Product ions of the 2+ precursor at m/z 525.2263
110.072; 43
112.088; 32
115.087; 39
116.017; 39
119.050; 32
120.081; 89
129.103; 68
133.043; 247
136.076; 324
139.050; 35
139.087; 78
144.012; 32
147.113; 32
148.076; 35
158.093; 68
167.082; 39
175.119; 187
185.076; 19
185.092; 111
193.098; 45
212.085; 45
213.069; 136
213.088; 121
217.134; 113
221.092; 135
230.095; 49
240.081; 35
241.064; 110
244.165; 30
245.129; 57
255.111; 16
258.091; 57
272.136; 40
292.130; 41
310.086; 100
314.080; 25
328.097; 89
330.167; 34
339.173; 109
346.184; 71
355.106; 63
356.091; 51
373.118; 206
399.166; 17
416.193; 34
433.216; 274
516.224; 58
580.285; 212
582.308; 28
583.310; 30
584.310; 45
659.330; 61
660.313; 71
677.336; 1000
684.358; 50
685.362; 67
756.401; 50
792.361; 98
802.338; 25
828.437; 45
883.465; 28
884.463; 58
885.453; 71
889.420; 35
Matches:
* C[Carbamidomethyl]PDPFSGNR 0.99
Molecular formula: C43H64N14O15S; Calculated monoisotopic mass: 1048.4396 Da; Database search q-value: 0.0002; Order not fixed by the main ion series: G7-N8
Peak identities: 112.088: immonium R-NH3, 120.081: immonium F, 133.043: a1, 158.093: y1-NH3, 175.119: y1, 185.092: int PD-CO, 213.088: int PD, 217.134: int PF-CO, 230.095: a2, 240.081: b2-H2O, 245.129: int PF, 258.091: b2, 272.136: y2-NH3, 292.130: int FSG, 330.167: y6-H2O++, 339.173: y6++, 346.184: y3, 355.106: b3-H2O, 373.118: b3, 416.193: y4-NH3, 433.216: y4, 516.224: prec-H2O++, 580.285: y5, 659.330: y6-H2O, 660.313: y6-NH3, 677.336: y6, 792.361: y7, 889.420: y8

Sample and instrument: The peptides come from proteins digested with trypsin. The instrument was Q Exactive, and the fragmentation method was HCD.